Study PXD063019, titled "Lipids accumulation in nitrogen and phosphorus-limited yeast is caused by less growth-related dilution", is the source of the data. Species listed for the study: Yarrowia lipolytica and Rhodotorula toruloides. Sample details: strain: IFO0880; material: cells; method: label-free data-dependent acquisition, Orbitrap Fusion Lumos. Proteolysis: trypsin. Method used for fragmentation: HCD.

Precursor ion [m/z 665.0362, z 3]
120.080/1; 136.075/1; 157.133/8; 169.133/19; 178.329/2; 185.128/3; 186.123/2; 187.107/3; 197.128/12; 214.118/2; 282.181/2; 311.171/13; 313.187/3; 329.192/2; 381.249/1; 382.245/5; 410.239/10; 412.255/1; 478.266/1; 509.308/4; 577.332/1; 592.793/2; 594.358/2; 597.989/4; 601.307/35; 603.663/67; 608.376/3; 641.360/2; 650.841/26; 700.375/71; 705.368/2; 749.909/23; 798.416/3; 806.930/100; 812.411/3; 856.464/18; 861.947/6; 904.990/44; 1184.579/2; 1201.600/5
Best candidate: ALPVNVVVPQTFNERPGR (90%)
Calculated mass: 1992.0905 Da
Precursor error: -1.9 ppm
Measured neutral mass: 1992.087 Da
Residues the ladder does not order: P9-R15, P16-R18
Peak labels: 329.19 y3 | 1201.60 y10 | 601.31 y10^2 | 650.84 y11^2 | 700.38 y12^2 | 749.91 y13^2 | 806.93 y14^2 | 856.46 y15^2 | 904.99 y16^2 | 603.66 y16^3 | 641.36 y17^3 | 185.13 b2 | 282.18 b3 | 381.25 b4 | 594.36 b6 | 1184.58 y10-NH3 | 592.79 y10-NH3^2 | 798.42 y14-NH3^2 | 478.27 b5-NH3 | 577.33 b6-NH3 | 157.13 a2 | 169.13 internal PV-CO | 186.12 internal VN-CO | 197.13 internal PV | 214.12 internal VN | 311.17 internal PVN | 313.19 internal VNV | 410.24 internal PVNV | 412.26 internal VNVV | 509.31 internal PVNVV | 608.38 internal PVNVVV | 120.08 imm(F)